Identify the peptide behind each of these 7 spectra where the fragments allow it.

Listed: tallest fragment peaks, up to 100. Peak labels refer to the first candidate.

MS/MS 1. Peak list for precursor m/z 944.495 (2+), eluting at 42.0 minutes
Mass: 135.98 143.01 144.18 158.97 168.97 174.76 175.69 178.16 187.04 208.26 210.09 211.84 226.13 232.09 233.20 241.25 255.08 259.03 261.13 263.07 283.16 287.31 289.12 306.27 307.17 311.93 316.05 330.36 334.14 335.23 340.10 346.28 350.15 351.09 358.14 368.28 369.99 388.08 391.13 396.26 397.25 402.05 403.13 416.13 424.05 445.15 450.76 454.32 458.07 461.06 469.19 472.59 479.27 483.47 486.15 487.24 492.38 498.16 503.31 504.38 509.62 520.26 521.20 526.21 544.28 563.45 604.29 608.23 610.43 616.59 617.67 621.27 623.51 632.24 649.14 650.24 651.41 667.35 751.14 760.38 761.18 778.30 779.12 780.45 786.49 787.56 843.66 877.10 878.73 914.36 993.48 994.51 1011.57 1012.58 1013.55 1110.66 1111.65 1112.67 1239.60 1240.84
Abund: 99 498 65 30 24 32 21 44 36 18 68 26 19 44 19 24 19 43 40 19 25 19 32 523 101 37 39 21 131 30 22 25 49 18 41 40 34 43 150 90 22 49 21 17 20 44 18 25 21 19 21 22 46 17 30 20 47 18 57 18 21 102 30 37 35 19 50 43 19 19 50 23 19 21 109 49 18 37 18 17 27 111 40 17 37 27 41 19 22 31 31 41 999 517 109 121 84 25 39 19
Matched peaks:
mz,ion
232.09,y2
503.31,y5
786.49,y8
1011.57,y11
1110.66,y12
1239.60,y13
334.14,b2
391.13,b3
520.26,b4
649.14,b5
778.30,b6
993.48,y11-H2O
994.51,y11-NH3
316.05,b2-H2O
143.01,a1
306.27,a2
621.27,a5
135.98,imm Y
504.38,y5 13C
521.20,b4 13C
650.24,b5 13C
779.12,b6 13C
1012.58,y11 13C
1111.65,y12 13C
Leading candidate: [Carbamidomethyl]-LYGEEEVPAGGIITGIGR (70%)
Precursor neutral mass: 1886.975 Da

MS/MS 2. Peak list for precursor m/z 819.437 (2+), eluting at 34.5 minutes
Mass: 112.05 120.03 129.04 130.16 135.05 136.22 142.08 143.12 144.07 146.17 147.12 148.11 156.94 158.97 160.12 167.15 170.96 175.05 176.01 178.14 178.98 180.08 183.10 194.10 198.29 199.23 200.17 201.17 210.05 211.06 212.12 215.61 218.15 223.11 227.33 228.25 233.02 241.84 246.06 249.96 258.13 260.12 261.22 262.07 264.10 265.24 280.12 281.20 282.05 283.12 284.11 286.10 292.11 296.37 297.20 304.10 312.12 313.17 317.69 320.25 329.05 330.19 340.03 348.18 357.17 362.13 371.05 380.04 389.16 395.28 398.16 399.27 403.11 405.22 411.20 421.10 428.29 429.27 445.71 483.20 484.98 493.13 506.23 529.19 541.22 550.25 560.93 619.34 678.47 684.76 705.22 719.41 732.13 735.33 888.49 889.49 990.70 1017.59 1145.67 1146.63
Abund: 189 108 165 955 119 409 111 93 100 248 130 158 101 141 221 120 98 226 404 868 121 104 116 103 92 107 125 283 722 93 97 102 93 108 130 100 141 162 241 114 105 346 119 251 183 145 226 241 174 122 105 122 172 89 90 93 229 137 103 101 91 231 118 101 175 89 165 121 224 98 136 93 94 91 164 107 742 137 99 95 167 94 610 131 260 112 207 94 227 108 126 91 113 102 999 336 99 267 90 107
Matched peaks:
mz,ion
175.05,y1
428.29,y4
678.47,y6
888.49,y8
1017.59,y9
1145.67,y10
719.41,y12^2
201.17,b2
330.19,b3
493.13,b4
411.20,y4-NH3
183.10,b2-H2O
312.12,b3-H2O
136.22,imm Y
429.27,y4 13C
889.49,y8 13C
Leading candidate: LSQ[Deamidated]YQEPIHLPGVR (95%)
Modified residues: deamidation on Q3
Backbone bonds with an ion: 8 of 13
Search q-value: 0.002
Species: Rattus norvegicus
Precursor neutral mass: 1636.859 Da

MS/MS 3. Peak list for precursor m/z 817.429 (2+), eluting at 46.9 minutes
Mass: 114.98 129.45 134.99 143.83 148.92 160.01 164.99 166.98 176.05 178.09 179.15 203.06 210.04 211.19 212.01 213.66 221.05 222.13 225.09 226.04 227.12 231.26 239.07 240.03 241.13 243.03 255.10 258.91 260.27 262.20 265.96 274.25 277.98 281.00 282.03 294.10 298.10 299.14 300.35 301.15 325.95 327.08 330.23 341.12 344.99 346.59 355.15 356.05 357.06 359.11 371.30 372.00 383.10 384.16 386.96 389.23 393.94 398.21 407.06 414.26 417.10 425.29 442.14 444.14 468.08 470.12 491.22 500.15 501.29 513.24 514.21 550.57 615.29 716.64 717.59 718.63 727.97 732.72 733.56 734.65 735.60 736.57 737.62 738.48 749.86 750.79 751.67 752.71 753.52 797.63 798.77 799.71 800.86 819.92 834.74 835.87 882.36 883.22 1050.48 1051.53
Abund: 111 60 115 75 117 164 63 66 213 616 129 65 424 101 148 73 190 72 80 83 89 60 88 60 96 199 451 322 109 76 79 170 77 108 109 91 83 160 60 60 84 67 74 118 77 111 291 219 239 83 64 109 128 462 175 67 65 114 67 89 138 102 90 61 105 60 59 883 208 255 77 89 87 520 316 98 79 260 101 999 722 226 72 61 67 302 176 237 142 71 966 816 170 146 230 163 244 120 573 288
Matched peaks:
mz,ion
274.25,y2
500.15,y4
615.29,y5
882.36,y8
1050.48,y10
255.10,b2
384.16,b3
513.24,b4
227.12,a2
501.29,y4 13C
514.21,b4 13C
883.22,y8 13C
1051.53,y10 13C
Leading candidate: [Formyl]-IIEEAPAPGIDPEVR (90%)
Modified residues: formylation on the N-terminus
Backbone bonds with an ion: 8 of 14
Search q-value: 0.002
Species: Rattus norvegicus
Precursor neutral mass: 1632.843 Da

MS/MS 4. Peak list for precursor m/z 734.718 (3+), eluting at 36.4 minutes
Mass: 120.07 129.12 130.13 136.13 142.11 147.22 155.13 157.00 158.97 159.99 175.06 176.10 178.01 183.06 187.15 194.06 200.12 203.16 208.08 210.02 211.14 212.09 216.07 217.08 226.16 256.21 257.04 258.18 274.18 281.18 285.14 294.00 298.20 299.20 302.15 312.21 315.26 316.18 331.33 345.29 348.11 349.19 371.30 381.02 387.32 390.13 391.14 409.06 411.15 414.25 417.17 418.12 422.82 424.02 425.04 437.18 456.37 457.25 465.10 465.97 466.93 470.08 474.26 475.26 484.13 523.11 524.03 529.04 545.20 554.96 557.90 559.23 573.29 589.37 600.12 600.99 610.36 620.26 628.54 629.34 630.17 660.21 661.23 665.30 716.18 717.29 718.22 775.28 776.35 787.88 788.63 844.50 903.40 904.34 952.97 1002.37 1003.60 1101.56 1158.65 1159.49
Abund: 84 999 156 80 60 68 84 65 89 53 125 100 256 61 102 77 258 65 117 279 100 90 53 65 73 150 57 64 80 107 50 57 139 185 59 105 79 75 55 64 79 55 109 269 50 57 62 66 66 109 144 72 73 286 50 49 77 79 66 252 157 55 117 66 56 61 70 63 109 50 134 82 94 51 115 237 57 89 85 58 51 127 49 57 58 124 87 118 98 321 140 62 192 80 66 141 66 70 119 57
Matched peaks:
mz,ion
175.06,y1
274.18,y2
345.29,y3
474.26,y4
589.37,y5
660.21,y6
775.28,y7
903.40,y8
1002.37,y9
1158.65,y11
787.88,y15^2
844.50,y16^2
200.12,b2
299.20,b3
414.25,b4
208.08,b4^2
600.99,b12^2
620.26,b18^3
256.21,y2-H2O
183.06,b2-NH3
281.18,b3-H2O
610.36,b6-H2O
120.07,imm F
661.23,y6 13C
904.34,y8 13C
1159.49,y11 13C
Leading candidate: AKVN[Deamidated]TIPGFDGVVKDADEAVR (98%)
Modified residues: deamidation on N4
Backbone bonds with an ion: 15 of 20
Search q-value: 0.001
Species: Rattus norvegicus
Precursor neutral mass: 2201.132 Da

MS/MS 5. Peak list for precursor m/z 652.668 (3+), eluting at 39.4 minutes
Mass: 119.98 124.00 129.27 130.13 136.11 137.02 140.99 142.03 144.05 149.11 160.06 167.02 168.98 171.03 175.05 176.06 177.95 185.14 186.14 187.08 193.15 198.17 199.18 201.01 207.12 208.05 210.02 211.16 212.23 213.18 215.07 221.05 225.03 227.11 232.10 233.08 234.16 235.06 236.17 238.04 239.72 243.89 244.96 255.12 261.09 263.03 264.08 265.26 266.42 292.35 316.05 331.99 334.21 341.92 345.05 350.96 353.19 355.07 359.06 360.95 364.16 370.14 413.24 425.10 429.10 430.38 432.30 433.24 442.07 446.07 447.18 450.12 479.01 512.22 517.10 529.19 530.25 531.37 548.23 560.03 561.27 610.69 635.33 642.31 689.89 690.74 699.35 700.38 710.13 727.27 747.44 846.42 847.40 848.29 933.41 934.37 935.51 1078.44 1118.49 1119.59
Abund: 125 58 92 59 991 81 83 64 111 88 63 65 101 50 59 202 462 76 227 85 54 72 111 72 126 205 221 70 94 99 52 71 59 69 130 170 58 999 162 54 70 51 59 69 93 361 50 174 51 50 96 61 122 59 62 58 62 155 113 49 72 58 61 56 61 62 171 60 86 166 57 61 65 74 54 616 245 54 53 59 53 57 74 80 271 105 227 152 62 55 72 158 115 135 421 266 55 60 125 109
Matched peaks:
mz,ion
175.05,y1
232.10,y2
432.30,y4
529.19,y5
265.26,y5^2
642.31,y6
699.35,y7
846.42,y8
933.41,y9
1118.49,y10
689.89,y12^2
747.44,y13^2
263.03,b2
334.21,b3
215.07,y2-NH3
316.05,b3-H2O
235.06,a2
119.98,imm F
136.11,imm Y
433.24,y4 13C
530.25,y5 13C
934.37,y9 13C
1119.59,y10 13C
Leading candidate: VYAEDPYK[Carbamidomethyl]SFGLPSIGR (70%)
Precursor neutral mass: 1954.982 Da

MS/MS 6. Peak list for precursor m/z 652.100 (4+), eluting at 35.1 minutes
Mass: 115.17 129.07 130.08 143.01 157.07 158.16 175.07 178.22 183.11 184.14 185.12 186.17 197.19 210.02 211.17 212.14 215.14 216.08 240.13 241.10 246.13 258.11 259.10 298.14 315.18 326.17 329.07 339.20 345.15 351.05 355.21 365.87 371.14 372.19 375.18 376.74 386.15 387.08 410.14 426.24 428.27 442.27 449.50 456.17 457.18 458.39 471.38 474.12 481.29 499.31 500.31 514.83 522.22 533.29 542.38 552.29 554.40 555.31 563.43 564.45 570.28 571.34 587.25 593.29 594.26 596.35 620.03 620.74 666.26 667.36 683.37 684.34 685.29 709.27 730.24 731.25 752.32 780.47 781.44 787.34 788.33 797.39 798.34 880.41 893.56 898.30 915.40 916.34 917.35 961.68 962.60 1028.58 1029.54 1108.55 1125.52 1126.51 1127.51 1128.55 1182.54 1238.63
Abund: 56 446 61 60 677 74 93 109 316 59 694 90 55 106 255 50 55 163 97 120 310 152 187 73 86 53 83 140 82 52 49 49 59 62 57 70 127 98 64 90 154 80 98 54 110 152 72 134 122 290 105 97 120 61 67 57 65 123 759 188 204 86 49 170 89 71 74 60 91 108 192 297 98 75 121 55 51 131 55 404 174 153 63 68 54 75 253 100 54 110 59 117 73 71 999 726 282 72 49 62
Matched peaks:
mz,ion
175.07,y1
246.13,y2
375.18,y3
522.22,y4
593.29,y5
730.24,y6
787.34,y7
915.40,y8
458.39,y8^2
1028.58,y9
514.83,y9^2
1125.52,y10
563.43,y10^2
1238.63,y11
961.68,y17^2
185.12,b2
442.27,b5
570.28,b6
683.37,b7
780.47,b8
893.56,b9
552.29,b6-H2O
157.07,a2 or y1-H2O
684.34,y12^2 or b13^2
571.34,b6 13C
731.25,y6 13C
781.44,b8 13C
788.33,y7 13C
916.34,y8 13C
1029.54,y9 13C
1126.51,y10 13C
Leading candidate: IAAGEKIPLSQEEIPLQGHAFEAR picked at isotope +1 (90%)
Modified residues: none
Backbone bonds with an ion: 17 of 23
Species: Rattus norvegicus
Precursor neutral mass: 2604.371 Da (M+1 peak)

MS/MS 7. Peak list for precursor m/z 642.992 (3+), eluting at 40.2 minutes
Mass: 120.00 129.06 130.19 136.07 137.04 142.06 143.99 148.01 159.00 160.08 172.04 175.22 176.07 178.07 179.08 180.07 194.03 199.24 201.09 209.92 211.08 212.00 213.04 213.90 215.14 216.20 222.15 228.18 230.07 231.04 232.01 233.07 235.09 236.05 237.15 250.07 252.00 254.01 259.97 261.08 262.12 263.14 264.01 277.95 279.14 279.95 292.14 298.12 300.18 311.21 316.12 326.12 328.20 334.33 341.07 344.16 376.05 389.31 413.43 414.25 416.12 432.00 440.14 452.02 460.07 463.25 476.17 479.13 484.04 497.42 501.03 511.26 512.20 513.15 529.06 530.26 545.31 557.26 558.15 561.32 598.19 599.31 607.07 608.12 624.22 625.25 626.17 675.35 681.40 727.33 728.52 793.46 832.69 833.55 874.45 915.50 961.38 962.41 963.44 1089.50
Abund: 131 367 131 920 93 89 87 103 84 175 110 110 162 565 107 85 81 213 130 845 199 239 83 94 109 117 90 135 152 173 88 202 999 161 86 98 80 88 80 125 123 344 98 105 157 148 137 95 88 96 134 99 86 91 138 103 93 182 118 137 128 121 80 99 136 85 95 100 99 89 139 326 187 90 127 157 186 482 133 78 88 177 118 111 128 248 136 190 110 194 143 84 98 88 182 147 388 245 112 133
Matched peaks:
mz,ion
175.22,y1
557.26,y5
727.33,y7
874.45,y8
961.38,y9
1089.50,y10
545.31,y10^2
263.14,b2
463.25,b4
328.20,y3-NH3
316.12,b3-H2O
561.32,b5-NH3
235.09,a2
675.35,b6 or y12^2
120.00,imm F
136.07,imm Y
558.15,y5 13C
962.41,y9 13C
Leading candidate: VYAEDPYKSFGLPS[Formyl]IGR (85%)
Modified residues: formylation on S14
Backbone bonds with an ion: 8 of 16
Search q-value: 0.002
Species: Rattus norvegicus
Precursor neutral mass: 1925.954 Da

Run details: The sample originates from Rattus norvegicus. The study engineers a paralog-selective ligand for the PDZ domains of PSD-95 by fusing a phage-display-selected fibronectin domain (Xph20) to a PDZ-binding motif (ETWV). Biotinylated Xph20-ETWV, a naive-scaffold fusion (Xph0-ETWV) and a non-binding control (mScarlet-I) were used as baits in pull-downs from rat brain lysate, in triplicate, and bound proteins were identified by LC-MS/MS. The protease here was trypsin. The spectra come from Orbitrap Fusion Lumos, and fragmentation was by HCD. The fragment scans are low resolution (about ±0.5 m/z).